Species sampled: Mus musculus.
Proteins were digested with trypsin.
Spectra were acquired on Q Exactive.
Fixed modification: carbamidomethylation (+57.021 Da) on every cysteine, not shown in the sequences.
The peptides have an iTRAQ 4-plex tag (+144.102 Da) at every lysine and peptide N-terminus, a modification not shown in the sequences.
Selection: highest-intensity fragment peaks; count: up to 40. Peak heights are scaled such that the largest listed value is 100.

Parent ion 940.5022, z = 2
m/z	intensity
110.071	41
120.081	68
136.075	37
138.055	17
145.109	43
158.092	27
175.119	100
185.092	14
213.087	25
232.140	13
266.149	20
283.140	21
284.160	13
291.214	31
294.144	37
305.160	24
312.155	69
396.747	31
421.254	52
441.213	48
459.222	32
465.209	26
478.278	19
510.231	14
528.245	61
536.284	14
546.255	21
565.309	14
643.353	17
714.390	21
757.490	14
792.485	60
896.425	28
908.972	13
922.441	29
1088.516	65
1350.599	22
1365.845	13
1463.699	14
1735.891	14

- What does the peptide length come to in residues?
  Peptide length = 12 residues.

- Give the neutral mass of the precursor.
  The expression (m/z − 1.00728) × 2 evaluates to 1878.990 Da.

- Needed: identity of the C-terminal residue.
  R, arginine.

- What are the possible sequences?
  KLFDYFNQDVFR
Reliability: firm, 99%

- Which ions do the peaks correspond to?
    175.119 y1
  421.254 y3
  536.284 y4
  1088.516 y8
  1350.599 y10
  1463.699 y11
  792.485 b4
  158.092 y1-NH3
  305.160 y2-NH3
  120.081 imm. F
  136.075 imm. Y
  145.109 cleaved tag